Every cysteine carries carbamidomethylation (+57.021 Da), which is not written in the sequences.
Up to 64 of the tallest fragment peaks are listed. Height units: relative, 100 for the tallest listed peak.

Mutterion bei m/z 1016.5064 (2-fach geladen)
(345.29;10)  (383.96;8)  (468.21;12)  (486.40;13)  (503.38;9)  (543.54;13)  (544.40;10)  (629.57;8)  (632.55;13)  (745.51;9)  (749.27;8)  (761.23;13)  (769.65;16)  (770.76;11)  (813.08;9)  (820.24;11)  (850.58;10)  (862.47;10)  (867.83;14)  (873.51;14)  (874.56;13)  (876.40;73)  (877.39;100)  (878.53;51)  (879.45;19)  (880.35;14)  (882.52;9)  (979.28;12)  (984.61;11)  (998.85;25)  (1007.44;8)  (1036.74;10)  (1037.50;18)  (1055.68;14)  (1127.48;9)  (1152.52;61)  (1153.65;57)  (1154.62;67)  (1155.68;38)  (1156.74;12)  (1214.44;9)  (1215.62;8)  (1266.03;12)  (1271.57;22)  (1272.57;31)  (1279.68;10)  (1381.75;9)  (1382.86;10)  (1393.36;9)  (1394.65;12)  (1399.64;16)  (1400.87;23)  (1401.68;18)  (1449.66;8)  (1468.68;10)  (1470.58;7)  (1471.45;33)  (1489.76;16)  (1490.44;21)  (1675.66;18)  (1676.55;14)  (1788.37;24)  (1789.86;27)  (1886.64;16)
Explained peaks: 1471.45 is y14; 1400.87 is y13; 1271.57 is y12; 1037.50 is y10-NH3; 1675.66 is b17; 1401.68 is y13 isotope; 1489.76 is b15; 769.65 is y7; 1676.55 is b17 isotope; 761.23 is b8; 486.40 is y4; 468.21 is y4-H2O; 1214.44 is y11; 1215.62 is y11 isotope; 1007.44 is precursor-H2O++
Peptide candidates:
1. MALSSAAEGCADVLIGEIPK [0.90]
Molecular formula: C86H146N22O30S2 | Calculated mass: 2031.0017 Da | Mass error: -1.7 ppm | Intensity explained: 20% | Species: Saccharomyces cerevisiae | Observed mass: 2030.998 Da | Cleavage: one end was not made by the enzyme | Stretches of unproven order: M1-A6, C10-V13, I18-K20

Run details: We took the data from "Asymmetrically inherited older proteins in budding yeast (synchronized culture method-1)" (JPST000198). Species of origin: Saccharomyces cerevisiae. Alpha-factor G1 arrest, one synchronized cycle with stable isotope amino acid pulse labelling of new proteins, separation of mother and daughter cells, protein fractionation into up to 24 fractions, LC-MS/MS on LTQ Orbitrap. Proteolysis: trypsin. The instrument was LTQ Orbitrap. Fragment m/z values are accurate only to about 0.5.